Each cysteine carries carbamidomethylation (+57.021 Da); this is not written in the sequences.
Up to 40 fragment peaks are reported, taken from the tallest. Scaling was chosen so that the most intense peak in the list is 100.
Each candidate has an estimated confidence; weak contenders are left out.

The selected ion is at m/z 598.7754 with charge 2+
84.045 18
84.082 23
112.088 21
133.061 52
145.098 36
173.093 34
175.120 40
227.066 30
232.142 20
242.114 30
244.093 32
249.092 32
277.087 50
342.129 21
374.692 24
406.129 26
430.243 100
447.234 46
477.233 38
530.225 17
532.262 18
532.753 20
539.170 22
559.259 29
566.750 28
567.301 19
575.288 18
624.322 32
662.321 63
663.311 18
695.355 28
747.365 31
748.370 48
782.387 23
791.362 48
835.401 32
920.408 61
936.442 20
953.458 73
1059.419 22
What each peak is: y1 +R (175.120) | y4 +PAS (430.243) | y5 +H (567.301) | y6 +G (624.322) | y7 +A (695.355) | y8 +S (782.387) | y11 +GGG (953.458) | y11^2+ (477.233) | b2 +DQ (244.093) | y12-H2O^2+ (532.262) | y12-NH3^2+ (532.753) | b2-NH3 (227.066) | imm Q-NH3 (84.045) | imm R-NH3 (112.088)
Potential peptides:
#1 DQGGGSAGHPASR (0.99)
Mods: none
Chemical formula: C46H73N19O19
Precursor error: +2.7 ppm
Backbone bonds with an ion: 7 of 12
Protein: E3 ubiquitin-protein ligase MYCBP2 (MYCBP2, O75592)
Taxon: Homo sapiens

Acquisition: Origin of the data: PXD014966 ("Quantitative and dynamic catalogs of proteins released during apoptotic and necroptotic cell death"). Sample: Homo sapiens. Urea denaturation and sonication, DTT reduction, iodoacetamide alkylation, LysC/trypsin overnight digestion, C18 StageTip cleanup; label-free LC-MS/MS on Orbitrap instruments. The protease here was trypsin. MS2 fragmentation method: HCD.